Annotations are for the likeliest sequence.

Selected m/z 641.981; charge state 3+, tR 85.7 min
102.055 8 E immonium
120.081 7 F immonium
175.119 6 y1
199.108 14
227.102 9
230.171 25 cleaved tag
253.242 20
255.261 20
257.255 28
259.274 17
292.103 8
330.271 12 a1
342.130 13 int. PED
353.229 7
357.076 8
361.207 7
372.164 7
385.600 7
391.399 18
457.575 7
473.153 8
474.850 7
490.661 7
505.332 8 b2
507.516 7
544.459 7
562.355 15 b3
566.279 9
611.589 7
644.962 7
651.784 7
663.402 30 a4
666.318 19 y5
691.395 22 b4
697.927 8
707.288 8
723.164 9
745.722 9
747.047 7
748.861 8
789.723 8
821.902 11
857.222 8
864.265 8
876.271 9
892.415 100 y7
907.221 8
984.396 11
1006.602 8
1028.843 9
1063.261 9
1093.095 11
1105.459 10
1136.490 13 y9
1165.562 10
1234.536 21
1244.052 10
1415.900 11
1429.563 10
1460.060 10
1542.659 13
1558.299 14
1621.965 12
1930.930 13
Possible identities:
1. K(tmt)FGEPEDPESEQFR | 0.90
Molecular formula: C82[13C]4H127N20[15N]O29
Monoisotopic mass: 1922.9213 Da
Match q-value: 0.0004
Species: Mytilus galloprovincialis
Measured neutral mass: 1922.921 Da
Stretches of unproven order: K1-F2, E6-D7, P8-E9, S10-F13

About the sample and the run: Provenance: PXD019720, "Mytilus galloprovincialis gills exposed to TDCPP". The sample is from Mytilus galloprovincialis. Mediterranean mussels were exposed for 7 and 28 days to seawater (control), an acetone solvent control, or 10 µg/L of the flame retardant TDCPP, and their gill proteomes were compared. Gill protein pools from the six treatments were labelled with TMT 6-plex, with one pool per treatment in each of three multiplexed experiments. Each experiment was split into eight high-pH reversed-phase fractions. Recorded for this sample: run type: fraction series; material: gills; mixed conditions: control, solvent control (acetone) and TDCPP 10 µg/L at 7 and 28 days; extract: high pH reversed-phase peptide fraction; fraction: fraction 1. Enzyme: trypsin. Instrument | LTQ Orbitrap Elite.